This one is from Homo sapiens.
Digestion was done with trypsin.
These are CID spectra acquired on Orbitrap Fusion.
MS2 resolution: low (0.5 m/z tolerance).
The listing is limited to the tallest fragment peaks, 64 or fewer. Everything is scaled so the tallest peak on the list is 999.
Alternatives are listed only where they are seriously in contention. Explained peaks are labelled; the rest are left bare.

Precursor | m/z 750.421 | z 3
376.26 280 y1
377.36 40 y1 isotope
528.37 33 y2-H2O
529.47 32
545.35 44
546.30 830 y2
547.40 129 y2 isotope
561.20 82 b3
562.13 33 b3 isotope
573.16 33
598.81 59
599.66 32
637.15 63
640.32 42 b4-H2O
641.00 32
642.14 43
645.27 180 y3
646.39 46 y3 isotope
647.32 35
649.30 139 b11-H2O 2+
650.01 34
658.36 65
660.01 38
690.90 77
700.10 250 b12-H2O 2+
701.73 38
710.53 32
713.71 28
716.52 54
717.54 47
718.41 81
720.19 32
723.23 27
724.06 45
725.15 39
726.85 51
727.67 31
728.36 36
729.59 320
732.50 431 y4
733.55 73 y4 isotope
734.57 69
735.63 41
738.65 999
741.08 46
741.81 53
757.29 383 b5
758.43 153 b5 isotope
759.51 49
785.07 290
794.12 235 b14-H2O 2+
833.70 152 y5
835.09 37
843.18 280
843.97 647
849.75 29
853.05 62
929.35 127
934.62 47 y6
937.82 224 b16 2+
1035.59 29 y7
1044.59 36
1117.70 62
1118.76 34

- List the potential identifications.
  [TMT6plex]-EMAPVPGTTTTTTSVK[Acetyl]K[TMT6plex] - 99%